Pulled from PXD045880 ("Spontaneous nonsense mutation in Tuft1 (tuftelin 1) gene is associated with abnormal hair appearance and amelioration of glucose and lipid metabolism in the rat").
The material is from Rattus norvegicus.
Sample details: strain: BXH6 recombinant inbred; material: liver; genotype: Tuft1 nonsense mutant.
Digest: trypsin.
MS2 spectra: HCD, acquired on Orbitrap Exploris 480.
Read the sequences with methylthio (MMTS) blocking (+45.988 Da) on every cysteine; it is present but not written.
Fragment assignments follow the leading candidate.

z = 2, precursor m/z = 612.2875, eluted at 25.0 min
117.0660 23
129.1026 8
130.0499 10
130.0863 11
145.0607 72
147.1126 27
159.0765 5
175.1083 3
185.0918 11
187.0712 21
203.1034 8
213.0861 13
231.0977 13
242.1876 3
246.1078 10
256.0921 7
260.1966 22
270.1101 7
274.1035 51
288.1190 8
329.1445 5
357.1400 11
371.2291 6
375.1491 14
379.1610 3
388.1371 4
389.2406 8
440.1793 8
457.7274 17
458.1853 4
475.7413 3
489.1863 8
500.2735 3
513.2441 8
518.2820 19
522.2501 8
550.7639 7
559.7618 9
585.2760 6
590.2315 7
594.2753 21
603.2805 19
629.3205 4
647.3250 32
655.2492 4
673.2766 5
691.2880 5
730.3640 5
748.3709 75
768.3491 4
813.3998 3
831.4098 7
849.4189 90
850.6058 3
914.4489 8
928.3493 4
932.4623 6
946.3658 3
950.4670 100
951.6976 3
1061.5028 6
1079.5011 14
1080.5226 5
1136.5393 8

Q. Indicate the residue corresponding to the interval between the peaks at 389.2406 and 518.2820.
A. The gap is 129.0414, which matches glutamate (E), residue mass 129.0426.

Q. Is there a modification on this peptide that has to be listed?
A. Negative.

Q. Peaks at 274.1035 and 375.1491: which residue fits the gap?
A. For a gap of 101.0456, the match is threonine (T), with residue mass 101.0477.

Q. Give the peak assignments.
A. [(147.1126, "y1 +K"), (260.1966, "y2 +I"), (389.2406, "y3 +E"), (518.2820, "y4 +E"), (647.3250, "y5 +E"), (748.3709, "y6 +T"), (849.4189, "y7 +T"), (950.4670, "y8 +T"), (475.7413, "y8++"), (1079.5011, "y9 +E"), (1136.5393, "y10 +G"), (145.0607, "b2 +SG"), (274.1035, "b3 +E"), (375.1491, "b4 +T"), (129.1026, "y1-H2O"), (130.0863, "y1-NH3"), (242.1876, "y2-H2O"), (371.2291, "y3-H2O"), (500.2735, "y4-H2O"), (730.3640, "y6-H2O"), (831.4098, "y7-H2O"), (932.4623, "y8-H2O"), (1061.5028, "y9-H2O"), (559.7618, "y10-H2O++"), (256.0921, "b3-H2O"), (357.1400, "b4-H2O"), (458.1853, "b5-H2O"), (946.3658, "b9-H2O"), (117.0660, "a2"), (246.1078, "a3"), (603.2805, "precursor-H2O++"), (159.0765, "int GE-CO"), (175.1083, "int TT-CO"), (185.0918, "int TT-H2O"), (187.0712, "int GE"), (203.1034, "int TT"), (213.0861, "int ET-H2O"), (231.0977, "int ET"), (270.1101, "int GET-H2O"), (288.1190, "int GET"), (388.1371, "int EEE"), (489.1863, "int TEEE")]

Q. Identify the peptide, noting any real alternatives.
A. SGETTTEEEIK - 99%

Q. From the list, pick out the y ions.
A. y1, y2, y3, y4, y5, y6, y7, y8, y9 and y10.

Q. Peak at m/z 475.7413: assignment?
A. m/z 475.7413 is y8++: the last 8 residues (TTTEEEIK), charge 2+.

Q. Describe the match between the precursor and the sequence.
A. Calc. m/z 612.2855, error +3.2 ppm.

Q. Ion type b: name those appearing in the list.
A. b2, b3 and b4.